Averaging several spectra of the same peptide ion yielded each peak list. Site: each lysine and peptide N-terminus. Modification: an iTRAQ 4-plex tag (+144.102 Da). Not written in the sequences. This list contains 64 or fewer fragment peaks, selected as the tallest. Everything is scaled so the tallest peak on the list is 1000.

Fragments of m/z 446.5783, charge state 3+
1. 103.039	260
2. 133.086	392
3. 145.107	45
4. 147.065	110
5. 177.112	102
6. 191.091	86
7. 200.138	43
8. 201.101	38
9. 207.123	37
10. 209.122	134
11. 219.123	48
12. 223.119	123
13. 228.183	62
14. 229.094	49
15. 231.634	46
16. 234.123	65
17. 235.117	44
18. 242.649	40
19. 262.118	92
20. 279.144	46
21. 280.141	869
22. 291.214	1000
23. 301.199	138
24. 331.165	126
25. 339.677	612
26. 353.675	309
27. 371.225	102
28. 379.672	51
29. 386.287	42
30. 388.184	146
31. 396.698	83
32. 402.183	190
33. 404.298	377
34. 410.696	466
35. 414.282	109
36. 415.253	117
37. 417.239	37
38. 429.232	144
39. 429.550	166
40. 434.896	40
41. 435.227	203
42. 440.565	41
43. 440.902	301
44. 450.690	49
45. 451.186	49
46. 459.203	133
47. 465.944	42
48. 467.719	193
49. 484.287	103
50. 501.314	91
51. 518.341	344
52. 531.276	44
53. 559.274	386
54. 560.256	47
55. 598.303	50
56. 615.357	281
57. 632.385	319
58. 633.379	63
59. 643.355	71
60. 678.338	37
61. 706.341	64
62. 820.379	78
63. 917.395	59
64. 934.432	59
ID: YHNFNNIK (0.99)
Modifications: only the fixed ones; Explained intensity: 61%; Order taken from the database: Y1-H2
Annotation:
- 291.21: y1
- 404.30: y2
- 518.34: y3
- 632.39: y4
- 223.12: b2^2
- 559.27: b3
- 280.14: b3^2
- 706.34: b4
- 353.68: b4^2
- 820.38: b5
- 410.70: b5^2
- 934.43: b6
- 467.72: b6^2
- 386.29: y2-H2O
- 501.31: y3-NH3
- 615.36: y4-NH3
- 402.18: b5-NH3^2
- 917.40: b6-NH3
- 459.20: b6-NH3^2
- 417.24: a2
- 531.28: a3
- 678.34: a4
- 440.90: precursor-NH3^3
- 201.10: int. NN-CO
- 229.09: int. NN
- 234.12: int. NF-CO
- 262.12: int. NF
- 145.11: tag ion
- 633.38: y4 13C

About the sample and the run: Material from Plasmodium falciparum was analysed. Fragmentation was carried out by HCD.